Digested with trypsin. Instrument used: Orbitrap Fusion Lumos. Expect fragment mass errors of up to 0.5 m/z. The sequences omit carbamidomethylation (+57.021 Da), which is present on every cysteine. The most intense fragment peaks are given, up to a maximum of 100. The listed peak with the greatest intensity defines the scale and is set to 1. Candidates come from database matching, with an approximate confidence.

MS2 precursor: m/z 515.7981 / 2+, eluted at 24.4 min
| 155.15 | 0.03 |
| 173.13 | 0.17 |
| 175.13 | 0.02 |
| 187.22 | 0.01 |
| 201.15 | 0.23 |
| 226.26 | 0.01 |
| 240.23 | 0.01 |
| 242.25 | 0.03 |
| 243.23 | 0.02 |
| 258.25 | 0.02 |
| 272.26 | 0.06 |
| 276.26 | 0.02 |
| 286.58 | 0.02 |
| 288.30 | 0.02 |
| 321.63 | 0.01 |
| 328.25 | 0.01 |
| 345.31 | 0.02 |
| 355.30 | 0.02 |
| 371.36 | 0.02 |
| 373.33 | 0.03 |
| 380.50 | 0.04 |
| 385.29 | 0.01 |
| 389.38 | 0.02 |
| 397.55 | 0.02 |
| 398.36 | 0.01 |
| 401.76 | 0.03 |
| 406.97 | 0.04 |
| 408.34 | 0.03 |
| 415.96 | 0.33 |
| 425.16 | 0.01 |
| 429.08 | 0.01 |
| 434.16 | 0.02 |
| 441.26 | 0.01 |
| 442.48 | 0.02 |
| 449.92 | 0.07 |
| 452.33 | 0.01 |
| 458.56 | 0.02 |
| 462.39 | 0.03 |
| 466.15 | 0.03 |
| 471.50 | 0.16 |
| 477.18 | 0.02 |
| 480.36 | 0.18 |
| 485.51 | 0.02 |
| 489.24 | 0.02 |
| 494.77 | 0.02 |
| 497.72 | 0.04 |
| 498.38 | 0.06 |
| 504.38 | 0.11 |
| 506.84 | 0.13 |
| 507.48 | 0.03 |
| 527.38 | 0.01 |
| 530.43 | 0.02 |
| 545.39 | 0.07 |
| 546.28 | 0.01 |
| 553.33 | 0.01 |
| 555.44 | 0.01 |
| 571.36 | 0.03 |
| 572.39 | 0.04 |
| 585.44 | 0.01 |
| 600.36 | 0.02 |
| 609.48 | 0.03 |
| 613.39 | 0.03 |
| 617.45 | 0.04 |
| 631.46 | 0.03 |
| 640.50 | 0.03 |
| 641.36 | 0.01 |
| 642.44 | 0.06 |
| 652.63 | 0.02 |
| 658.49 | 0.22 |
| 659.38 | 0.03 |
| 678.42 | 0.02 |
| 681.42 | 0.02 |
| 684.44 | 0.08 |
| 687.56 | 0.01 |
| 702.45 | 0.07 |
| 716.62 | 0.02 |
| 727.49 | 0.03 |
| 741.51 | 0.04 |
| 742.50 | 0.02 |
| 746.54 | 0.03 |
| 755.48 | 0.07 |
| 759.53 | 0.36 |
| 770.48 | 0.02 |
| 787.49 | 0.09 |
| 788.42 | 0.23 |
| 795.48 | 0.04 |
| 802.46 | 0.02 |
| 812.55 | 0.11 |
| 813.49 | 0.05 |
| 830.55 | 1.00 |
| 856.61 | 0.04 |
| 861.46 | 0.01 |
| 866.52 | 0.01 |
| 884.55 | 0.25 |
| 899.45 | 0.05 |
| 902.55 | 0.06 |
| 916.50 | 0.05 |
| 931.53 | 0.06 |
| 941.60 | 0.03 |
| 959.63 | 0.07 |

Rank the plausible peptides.
* AEATLRLEK [firm]

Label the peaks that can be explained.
{"173.13": "a2", "201.15": "b2", "258.25": "y2-H2O", "272.26": "b3", "373.33": "b4", "389.38": "y3", "415.96": "y7 2+", "471.50": "y8-H2O 2+", "480.36": "y8 2+", "506.84": "prec-H2O 2+", "545.39": "y4", "546.28": "y4 13C", "640.50": "y5-H2O", "641.36": "y5-H2O 13C", "642.44": "b6", "658.49": "y5", "659.38": "y5 13C", "727.49": "a7", "741.51": "y6-H2O", "755.48": "b7", "759.53": "y6", "812.55": "y7-H2O", "830.55": "y7", "884.55": "b8", "941.60": "y8-H2O", "959.63": "y8"}

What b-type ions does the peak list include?
b2, b3, b4, b6, b7 and b8.

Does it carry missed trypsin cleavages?
1, located after R6.

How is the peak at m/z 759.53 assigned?
The ion at m/z 759.53 is y6, corresponding to the last 6 residues (TLRLEK), charge 1+.